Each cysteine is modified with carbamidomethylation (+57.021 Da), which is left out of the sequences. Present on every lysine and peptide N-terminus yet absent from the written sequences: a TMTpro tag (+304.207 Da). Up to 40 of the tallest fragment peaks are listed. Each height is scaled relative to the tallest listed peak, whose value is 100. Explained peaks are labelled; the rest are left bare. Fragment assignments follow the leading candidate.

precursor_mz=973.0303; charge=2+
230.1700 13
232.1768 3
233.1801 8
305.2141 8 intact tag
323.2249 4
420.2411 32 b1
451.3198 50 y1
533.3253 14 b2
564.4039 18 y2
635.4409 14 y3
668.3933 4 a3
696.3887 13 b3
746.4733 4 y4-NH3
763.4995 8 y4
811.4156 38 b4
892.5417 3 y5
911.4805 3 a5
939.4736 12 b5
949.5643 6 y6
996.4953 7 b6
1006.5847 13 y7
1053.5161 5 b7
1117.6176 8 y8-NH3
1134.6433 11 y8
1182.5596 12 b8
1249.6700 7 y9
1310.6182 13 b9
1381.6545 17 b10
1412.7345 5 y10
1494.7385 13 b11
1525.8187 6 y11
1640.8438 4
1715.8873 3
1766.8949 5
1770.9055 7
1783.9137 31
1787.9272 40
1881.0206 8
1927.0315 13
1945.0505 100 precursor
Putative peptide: DLYDQGGEQAIK
Probability: 99%
Other contenders: none
Modifications: only the fixed ones
Molecular formula: C73[13C]14H139N17[15N]4O28
Monoisotopic mass: 1944.0450 Da
Matched intensity: 76%
Bond coverage: 11 of 11
Protein: DnaJ homolog subfamily A member 4 (DNAJA4, A0A9F2RAY5)
Residues: 106-117
Organism: Python bivittatus
Neutral mass: 1944.046 Da
Stretches of unproven order: none

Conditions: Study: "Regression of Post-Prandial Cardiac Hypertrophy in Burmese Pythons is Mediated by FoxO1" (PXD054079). Organism(s): Python bivittatus. The sample: material: heart ventricle tissue; mixed: pooled feeding timepoints (TMT multiplex). enzyme=trypsin. Note that the instrument was Q Exactive HF-X. Fragments with a clear isotope pattern were recalculated as singly charged ions.